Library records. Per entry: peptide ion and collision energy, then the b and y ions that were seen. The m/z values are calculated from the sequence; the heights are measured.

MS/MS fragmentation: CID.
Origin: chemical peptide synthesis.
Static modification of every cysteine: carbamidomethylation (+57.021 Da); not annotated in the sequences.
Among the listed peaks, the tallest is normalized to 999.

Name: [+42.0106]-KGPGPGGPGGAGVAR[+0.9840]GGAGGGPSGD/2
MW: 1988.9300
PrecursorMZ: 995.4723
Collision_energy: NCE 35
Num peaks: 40
375.151 180 y4
382.208 80 b4
432.173 190 y5
479.261 10 b5
489.194 100 y6
536.283 50 b6
546.215 330 y7
593.304 80 b7
617.253 60 y8
650.797 40 y17 2+
674.274 140 y9
690.357 20 b8
731.295 999 y10
747.378 40 b9
779.890 30 b20 2+
804.400 70 b10
808.400 10 b21 2+
856.927 200 b22 2+
875.437 260 b11
888.381 460 y11
900.443 10 b23 2+
928.954 80 b24 2+
932.458 30 b12
959.418 669 y12
1031.527 629 b13
1058.486 50 y13
1102.564 420 b14
1115.508 310 y14
1186.545 40 y15
1243.566 160 y16
1259.649 709 b15
1300.588 70 y17
1316.671 60 b16
1397.640 200 y18
1444.729 370 b18
1454.662 180 y19
1501.751 80 b19
1558.772 80 b20
1608.736 90 y21
1615.794 120 b21

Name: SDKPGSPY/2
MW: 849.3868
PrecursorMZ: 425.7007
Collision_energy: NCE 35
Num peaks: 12
182.081 30 y1
203.066 130 b2
279.134 999 y2
331.161 50 b3
335.164 150 b7 2+
366.166 30 y3
485.235 30 b5
520.240 270 y5
572.267 719 b6
648.335 330 y6
669.320 20 b7
763.362 20 y7

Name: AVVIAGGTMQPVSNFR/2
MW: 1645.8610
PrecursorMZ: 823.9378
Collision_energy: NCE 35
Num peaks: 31
270.181 40 b3
322.187 40 y2
383.265 60 b4
436.230 90 y3
454.302 140 b5
511.324 60 b6
523.262 270 y4
540.269 20 y9 2+
568.345 60 b7
597.290 30 y11 2+
622.331 90 y5
632.809 60 y12 2+
669.393 110 b8
689.351 190 y13 2+
719.383 999 y6
738.885 150 y14 2+
788.419 60 y15 2+
800.433 220 b9
847.442 460 y7
928.492 609 b10
978.483 220 y8
1025.545 20 b11
1079.530 140 y9
1124.613 230 b12
1136.552 170 y10
1193.573 539 y11
1211.645 60 b13
1264.610 200 y12
1325.688 50 b14
1377.694 40 y13
1472.757 40 b15

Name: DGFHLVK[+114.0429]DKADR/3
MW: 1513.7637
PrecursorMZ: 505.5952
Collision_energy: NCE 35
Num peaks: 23
175.119 135 y1
245.143 81 y4 2+
285.637 27 b5 2+
302.656 54 y5 2+
361.183 189 y3
423.725 297 y6 2+
456.240 108 b7 2+
457.183 162 b4
473.259 486 y7 2+
489.278 162 y4
529.801 999 y8 2+
570.267 162 b5
577.801 27 b9 2+
598.331 675 y9 2+
604.305 135 y5
613.320 54 b10 2+
669.336 81 b6
670.833 270 b11 2+
671.865 135 y10 2+
700.376 54 y11 2+
846.443 27 y6
945.511 27 y7
1026.500 27 b8

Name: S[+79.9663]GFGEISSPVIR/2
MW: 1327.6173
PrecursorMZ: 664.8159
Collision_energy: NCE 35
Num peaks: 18
288.203 80 y2
372.096 440 b3
387.271 20 y3
429.117 120 b4
484.324 629 y4
552.806 60 y10 2+
558.160 440 b5
571.356 569 y5
581.317 20 y11 2+
658.388 999 y6
671.244 40 b6
758.276 130 b7
771.472 999 y7
845.308 70 b8
900.515 170 y8
957.536 539 y9
1041.429 40 b10
1154.513 70 b11

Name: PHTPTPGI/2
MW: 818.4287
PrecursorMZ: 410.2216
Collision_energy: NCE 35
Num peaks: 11
132.102 20 y1
235.119 60 b2
286.176 999 y3
316.164 30 b6 2+
336.167 80 b3
344.674 70 b7 2+
387.224 70 y4
484.277 60 y5
534.267 639 b5
585.324 30 y6
688.341 70 b7

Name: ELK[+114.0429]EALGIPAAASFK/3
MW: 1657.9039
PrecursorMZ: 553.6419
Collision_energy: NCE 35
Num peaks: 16
346.192 879 y7 2+
381.213 20 y3
399.721 20 b6 2+
402.734 20 y8 2+
428.232 20 b7 2+
452.250 20 y4
485.272 360 b3
523.287 50 y5
594.325 30 y6
639.856 10 b12 2+
691.377 999 y7
708.896 30 y13 2+
798.436 10 b6
855.457 60 b7
861.483 50 y9
968.541 110 b8

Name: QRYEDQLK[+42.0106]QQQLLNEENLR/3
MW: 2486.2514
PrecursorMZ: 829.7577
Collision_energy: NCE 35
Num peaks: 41
285.167 20 b2
288.203 80 y2
289.140 20 b4 2+
402.246 150 y3
444.233 20 y7 2+
467.225 10 b7 2+
500.775 20 y8 2+
531.289 200 y4
552.278 150 b8 2+
564.804 20 y9 2+
577.273 60 b4
616.307 130 b9 2+
628.833 40 y10 2+
660.331 230 y5
680.336 140 b10 2+
692.300 140 b5
692.863 130 y11 2+
744.365 500 b11 2+
774.374 819 y6
777.915 220 y12 2+
800.908 999 b12 2+
820.358 110 b6
857.450 509 b13 2+
887.458 649 y7
898.487 70 y14 2+
914.471 280 b14 2+
933.442 190 b7
956.000 50 y15 2+
978.992 220 b15 2+
1000.542 380 y8
1020.521 10 y16 2+
1043.514 210 b16 2+
1100.535 160 b17 2+
1102.053 110 y17 2+
1103.548 170 b8
1128.601 180 y9
1157.077 220 b18 2+
1231.607 90 b9
1256.659 110 y10
1359.665 30 b10
1384.718 90 y11

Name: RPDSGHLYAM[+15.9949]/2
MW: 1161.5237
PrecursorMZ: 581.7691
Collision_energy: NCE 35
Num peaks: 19
166.053 40 y1
237.090 190 y2
254.161 90 b2
325.652 80 y5 2+
369.188 160 b3
382.196 330 b7 2+
400.154 210 y3
456.220 10 b4
463.728 619 b8 2+
499.246 999 b9 2+
513.238 150 y4
650.300 280 b6
707.318 10 y6
763.385 490 b7
794.350 110 y7
909.377 80 y8
926.448 400 b8
997.485 160 b9
1006.430 10 y9